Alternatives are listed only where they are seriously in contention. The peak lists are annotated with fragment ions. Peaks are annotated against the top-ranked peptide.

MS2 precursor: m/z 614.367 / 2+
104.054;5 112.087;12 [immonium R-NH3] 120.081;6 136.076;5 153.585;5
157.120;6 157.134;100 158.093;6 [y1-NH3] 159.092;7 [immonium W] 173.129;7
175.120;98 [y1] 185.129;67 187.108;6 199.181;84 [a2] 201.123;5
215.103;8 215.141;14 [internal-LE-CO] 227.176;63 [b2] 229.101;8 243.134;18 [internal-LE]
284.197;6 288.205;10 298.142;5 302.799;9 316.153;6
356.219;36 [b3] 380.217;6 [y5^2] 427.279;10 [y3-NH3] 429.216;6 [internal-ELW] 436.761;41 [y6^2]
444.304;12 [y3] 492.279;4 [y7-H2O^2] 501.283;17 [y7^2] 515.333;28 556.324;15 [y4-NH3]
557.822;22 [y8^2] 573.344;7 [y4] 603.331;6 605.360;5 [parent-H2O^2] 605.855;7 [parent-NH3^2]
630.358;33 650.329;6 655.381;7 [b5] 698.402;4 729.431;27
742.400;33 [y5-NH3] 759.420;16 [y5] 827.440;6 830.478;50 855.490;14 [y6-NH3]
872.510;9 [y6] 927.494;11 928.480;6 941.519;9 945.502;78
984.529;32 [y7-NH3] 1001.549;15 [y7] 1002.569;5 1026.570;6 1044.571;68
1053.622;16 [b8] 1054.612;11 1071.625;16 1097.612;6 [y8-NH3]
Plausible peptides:
* LLELWELRR (prob. 99%)
Modifications: none | Molecular formula: C57H94N16O14 | Calculated monoisotopic mass: 1226.7135 Da | Share of listed intensity explained: 50% | Bonds covered: 7 of 8 | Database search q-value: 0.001 | Neutral mass: 1226.719 Da | Specificity: one end was not made by the enzyme | Order not shown by the fragments: L7-R8

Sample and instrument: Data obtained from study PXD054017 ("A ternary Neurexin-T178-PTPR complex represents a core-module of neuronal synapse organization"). Organisms in this study: Mus musculus and Rattus norvegicus. The proteins were cleaved with trypsin. Dissociation method: HCD.